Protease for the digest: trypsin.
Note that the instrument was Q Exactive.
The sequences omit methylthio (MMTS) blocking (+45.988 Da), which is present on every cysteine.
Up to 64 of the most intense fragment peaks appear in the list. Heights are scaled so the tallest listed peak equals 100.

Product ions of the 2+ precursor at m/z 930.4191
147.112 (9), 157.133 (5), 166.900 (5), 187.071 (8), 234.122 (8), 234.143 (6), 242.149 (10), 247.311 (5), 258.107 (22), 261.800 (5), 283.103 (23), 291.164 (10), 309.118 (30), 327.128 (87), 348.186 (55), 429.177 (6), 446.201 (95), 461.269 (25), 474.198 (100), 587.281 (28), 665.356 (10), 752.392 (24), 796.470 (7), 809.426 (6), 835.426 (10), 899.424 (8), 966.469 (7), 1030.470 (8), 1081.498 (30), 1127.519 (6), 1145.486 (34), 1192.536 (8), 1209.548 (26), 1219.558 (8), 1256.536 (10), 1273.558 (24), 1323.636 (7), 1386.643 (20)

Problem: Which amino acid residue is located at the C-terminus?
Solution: That is lysine (K).

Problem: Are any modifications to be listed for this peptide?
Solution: Yes. Reportable: cyclisation to pyroglutamate on the N-terminus and oxidation on M9.

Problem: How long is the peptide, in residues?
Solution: 17 residues in total.

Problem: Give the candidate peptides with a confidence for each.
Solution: [-17.0265]-QTNFLQDMM[+15.9949]SGFLGGSK - 90% / [-17.0265]-QTNFLQDM[+15.9949]MSGFLGGSK - 10%
Too few site-determining ions to place the modification firmly.

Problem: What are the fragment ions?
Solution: 147.112 is y1, 234.143 is y2, 291.164 is y3, 348.186 is y4, 461.269 is y5, 665.356 is y7, 752.392 is y8, 899.424 is y9, 1030.470 is y10, 1145.486 is y11, 1273.558 is y12, 1386.643 is y13, 327.128 is b3, 474.198 is b4, 587.281 is b5, 835.426 is y9-64, 966.469 is y10-64, 1081.498 is y11-64, 1209.548 is y12-64, 1256.536 is y12-17, 309.118 is b3-18, 446.201 is a4, 242.149 is int LQ

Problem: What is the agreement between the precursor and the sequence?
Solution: The m/z calculates to 930.4188, so the error is +0.4 ppm.

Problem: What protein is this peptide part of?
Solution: Golgi to ER traffic protein 4 (GET4, Q12125), residues 296 to 312.